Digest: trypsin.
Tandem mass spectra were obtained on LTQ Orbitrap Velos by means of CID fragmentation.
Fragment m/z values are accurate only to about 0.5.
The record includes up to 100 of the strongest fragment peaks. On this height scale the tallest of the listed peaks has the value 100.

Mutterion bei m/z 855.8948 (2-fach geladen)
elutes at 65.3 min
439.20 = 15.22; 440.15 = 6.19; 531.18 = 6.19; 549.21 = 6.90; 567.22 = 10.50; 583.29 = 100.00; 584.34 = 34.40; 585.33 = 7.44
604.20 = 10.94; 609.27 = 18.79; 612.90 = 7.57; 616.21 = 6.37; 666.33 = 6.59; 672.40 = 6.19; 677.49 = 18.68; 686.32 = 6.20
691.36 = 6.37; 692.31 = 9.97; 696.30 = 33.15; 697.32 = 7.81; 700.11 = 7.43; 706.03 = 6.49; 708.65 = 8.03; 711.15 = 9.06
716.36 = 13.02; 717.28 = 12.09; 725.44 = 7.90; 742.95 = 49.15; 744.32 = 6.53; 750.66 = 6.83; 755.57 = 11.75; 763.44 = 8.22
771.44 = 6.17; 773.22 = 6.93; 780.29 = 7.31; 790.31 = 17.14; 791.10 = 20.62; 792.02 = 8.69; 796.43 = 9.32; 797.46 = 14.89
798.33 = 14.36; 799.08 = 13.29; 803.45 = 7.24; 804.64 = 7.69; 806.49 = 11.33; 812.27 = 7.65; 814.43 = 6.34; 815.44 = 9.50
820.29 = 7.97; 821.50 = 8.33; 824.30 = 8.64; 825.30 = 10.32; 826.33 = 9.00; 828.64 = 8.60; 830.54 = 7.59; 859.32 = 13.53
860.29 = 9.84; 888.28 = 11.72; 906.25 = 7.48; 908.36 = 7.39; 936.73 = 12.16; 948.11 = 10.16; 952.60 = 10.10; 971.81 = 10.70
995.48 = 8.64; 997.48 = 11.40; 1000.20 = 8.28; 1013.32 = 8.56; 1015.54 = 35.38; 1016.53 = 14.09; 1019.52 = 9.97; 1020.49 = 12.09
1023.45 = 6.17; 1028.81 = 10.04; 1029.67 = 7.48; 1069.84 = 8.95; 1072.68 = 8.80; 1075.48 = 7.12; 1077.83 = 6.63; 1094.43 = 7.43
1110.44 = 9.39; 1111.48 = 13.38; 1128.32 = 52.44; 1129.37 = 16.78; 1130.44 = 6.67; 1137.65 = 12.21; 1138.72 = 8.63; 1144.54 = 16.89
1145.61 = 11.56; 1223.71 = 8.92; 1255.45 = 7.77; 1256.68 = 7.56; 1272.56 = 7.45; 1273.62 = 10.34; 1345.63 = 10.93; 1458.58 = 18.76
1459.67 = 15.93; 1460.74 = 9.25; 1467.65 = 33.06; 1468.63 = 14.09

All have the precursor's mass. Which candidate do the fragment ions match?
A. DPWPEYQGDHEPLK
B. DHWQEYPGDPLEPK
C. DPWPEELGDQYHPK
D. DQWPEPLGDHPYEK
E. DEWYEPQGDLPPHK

Candidate B, DHWQEYPGDPLEPK. Number of matched b and y ions: 3 for A, 15 for B, 3 for C, 4 for D and 5 for E.

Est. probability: 0.99
Assigned peaks: y5+ at 583.29; y9+ at 1015.54; y10+ at 1144.54; y11+ at 1272.56; y12+ at 1458.58; b3+ at 439.20; b4+ at 567.22; b5+ at 696.30; b6+ at 859.32; b8+ at 1013.32; b9+ at 1128.32; b12+ at 1467.65; y9-H2O+ at 997.48; b4-H2O+ at 549.21; b8-H2O+ at 995.48; b9-H2O+ at 1110.44; b9-NH3+ at 1111.48; b3+ 13C at 440.15; y5+ 13C at 584.34; b5+ 13C at 697.32; y9+ 13C at 1016.53; b9+ 13C at 1129.37; y10+ 13C at 1145.61; y12+ 13C at 1459.67; b12+ 13C at 1468.63